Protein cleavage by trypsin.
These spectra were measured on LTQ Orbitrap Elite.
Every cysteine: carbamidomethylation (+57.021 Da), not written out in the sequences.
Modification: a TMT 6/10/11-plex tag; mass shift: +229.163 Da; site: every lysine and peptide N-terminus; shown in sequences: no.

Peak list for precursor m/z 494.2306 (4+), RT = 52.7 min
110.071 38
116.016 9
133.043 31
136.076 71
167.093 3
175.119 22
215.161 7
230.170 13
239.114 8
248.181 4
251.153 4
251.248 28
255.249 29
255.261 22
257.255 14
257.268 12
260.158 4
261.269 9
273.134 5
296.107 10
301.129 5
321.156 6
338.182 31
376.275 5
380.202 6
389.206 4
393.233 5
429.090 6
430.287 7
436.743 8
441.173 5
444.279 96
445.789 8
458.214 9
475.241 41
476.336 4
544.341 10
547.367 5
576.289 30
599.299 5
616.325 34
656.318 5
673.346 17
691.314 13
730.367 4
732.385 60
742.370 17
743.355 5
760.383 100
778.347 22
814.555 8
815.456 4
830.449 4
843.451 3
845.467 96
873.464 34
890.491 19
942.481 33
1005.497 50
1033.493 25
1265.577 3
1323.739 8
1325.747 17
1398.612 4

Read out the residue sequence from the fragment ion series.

Precursor neutral mass is 1972.893 Da (m/z 494.2306, charge state 4+).

Start at 19.018 (water plus a proton) and follow the y series from the C-terminus:
y1 175.119: +156.101 = R
y2 338.182: +163.063 = Y
y3 475.241: +137.059 = H
y4 576.289: +101.048 = T
y5 691.314: +115.025 = D
y6 778.347: +87.033 = S
Whole peptide (MH+) minus the last y ion: 1195.55 = a gap that this step does not resolve

b series, read from the N-terminus, beginning at a proton (1.007):
b ion 616.325: +615.318 = a gap that this step does not resolve
b ion 673.346: +57.021 = G
b ion 760.383: +87.037 = S
b ion 873.464: +113.081 = L/I
b ion 1033.493: +160.029 = C(+57.02)
b ion 1398.612: +365.119 = a gap that this step does not resolve

Joining the ladders at b 1033.493 and y 778.347: 163.07 = Y

These singly charged ions give only part of the sequence: <615.318>GSLCYSDTHYR. Read L as L or I.

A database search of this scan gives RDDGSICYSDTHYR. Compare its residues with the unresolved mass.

(tmt)-RDD accounts for the 615.318 gap (calc. 615.318).
Calculated mass 1972.890 Da; observed 1972.893 Da.

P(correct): 99%
Labelled peaks: 175.12 y1 | 338.18 y2 | 475.24 y3 | 576.29 y4 | 691.31 y5 | 778.35 y6 | 251.15 b2(2+) | 616.33 b3 | 673.35 b4 | 760.38 b5 | 873.46 b6 | 1033.49 b7 | 1398.61 b10 | 321.16 y2-NH3 | 458.21 y3-NH3 | 599.30 b3-NH3 | 656.32 b4-NH3 | 742.37 b5-H2O | 743.36 b5-NH3 | 1265.58 b9-H2O | 732.39 a5 | 845.47 a6 | 1005.50 a7 | 239.11 TH internal | 273.13 HY-CO internal | 301.13 HY internal | 441.17 SDTH internal | 110.07 imm H | 133.04 imm C(cam) | 136.08 imm Y | 230.17 whole tag